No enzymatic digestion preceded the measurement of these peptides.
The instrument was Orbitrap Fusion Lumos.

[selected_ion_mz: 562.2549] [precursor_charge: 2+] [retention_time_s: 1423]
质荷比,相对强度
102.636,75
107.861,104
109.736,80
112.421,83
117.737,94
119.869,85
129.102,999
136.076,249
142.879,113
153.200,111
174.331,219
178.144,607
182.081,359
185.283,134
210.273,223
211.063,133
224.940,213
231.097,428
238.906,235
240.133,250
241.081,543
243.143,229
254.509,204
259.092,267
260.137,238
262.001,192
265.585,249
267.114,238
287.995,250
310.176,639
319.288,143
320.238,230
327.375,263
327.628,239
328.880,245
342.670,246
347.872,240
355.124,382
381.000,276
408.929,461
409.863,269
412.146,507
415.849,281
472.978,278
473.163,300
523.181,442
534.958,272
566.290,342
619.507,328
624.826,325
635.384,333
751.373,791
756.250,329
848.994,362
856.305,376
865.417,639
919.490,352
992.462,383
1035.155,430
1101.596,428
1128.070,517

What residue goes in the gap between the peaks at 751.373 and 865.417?
That is a gap of 114.044, so it matches asparagine (N) (residue mass 114.043).

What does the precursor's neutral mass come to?
The neutral mass is 1122.495 Da, from (m/z − 1.00728) × 2.

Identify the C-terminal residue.
Tyrosine, Y.

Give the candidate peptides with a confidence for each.
EENGQQQKY (99%)

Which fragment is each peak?
- y6, 751.373
- y7, 865.417
- y2, 310.176
- b2-H2O, 241.081
- b4-H2O, 412.146
- a2, 231.097
- b3-H2O, 355.124
- y1, 182.081
- y4, 566.290
- b2, 259.092
- immonium Y, 136.076